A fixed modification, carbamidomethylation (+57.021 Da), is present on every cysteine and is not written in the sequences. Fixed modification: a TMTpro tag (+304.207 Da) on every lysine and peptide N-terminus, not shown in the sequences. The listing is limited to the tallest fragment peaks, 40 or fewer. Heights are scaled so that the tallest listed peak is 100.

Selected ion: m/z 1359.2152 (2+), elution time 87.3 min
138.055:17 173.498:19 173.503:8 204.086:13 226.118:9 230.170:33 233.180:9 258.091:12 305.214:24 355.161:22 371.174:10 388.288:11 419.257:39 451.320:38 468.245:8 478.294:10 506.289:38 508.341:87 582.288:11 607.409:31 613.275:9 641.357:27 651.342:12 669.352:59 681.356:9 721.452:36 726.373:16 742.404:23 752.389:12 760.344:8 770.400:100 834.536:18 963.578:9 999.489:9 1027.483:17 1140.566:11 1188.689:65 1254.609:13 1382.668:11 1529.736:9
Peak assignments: 770.400 = b4, 508.341 = y2, 1188.689 = y8, 669.352 = b3, 419.257 = b1, 451.320 = y1, 506.289 = b2, 721.452 = y4, 607.409 = y3, 641.357 = a3, 305.214 = whole tag, 742.404 = a4, 355.161 = int(PQE), 834.536 = y5, 1027.483 = b6, 1254.609 = b8, 258.091 = int(PC), 752.389 = b4-H2O, 651.342 = b3-H2O, 582.288 = int(PQELN), 1382.668 = b9, 1140.566 = b7, 371.174 = int(PCL), 478.294 = a2, 613.275 = int(PCLNQ), 963.578 = y6, 1529.736 = b10, 226.118 = int(PQ), 999.489 = a6, 681.356 = int(PQELNV), 468.245 = int(PQEL), 760.344 = int(PCLNQF)
Rank 1: NSYTPCLNQFPQELNVGK
Probability: 99%
Competing matches: none found
Modifications: only the fixed ones | Intensity explained: 86% | Cleavages seen: 15 of 17 | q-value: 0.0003 | Observed mass: 2716.416 Da | Stretches of unproven order: P5-C6, P11-Q12

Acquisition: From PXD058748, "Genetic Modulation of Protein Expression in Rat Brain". Taxon: Rattus norvegicus. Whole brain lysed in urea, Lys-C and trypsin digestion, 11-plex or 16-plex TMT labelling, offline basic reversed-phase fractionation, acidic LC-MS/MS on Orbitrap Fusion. The sample: material: whole brain. Proteins were subjected to digestion with trypsin. Spectra from Orbitrap Fusion, fragmentation method HCD.